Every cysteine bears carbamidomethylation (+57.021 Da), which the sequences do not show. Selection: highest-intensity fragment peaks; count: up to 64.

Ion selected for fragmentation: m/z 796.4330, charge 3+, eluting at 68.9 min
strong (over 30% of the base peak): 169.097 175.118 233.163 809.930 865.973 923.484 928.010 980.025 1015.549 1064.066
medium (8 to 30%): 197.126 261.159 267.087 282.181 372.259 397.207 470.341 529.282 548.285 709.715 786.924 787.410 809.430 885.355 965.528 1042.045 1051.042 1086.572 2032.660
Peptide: IFPAIDISQSGTRKEELLVDR (90%)
Share of listed intensity explained: 69%
Cleavages seen: 7 of 20
Source protein: Transcription termination factor Rho (rho, A0A0K2G8R5)
Protein positions: 359-379
Organism: Nitrospira moscoviensis
Stretches of unproven order: I1-F2, S8-D20
Marked peaks: 169.097 [int. PA]; 175.118 [y1]; 233.163 [a2]; 261.159 [b2]; 282.181 [int. PAI]; 397.207 [int. PAID]; 709.715 [y19+++]; 809.430 [y14++]; 809.930 [y14++ M+1]; 865.973 [y15++]; 923.484 [y16++]; 980.025 [y17++]; 1015.549 [y18++]; 1064.066 [y19++]

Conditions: Organism of origin: Nitrospira moscoviensis. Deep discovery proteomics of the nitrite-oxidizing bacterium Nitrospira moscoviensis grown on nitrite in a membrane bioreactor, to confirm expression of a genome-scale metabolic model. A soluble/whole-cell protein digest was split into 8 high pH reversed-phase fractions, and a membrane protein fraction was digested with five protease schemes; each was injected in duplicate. Experimental condition: run type: fraction series; strain: M-1; genome: NZ_CP011801.1; material: cells; medium: NOB mineral salts medium with nitrite; setting: membrane bioreactor, steady state; extract: soluble protein fraction, high pH reversed-phase fractionated; fraction: high pH fraction 6. Cleaved with trypsin. MS instrument: Q Exactive.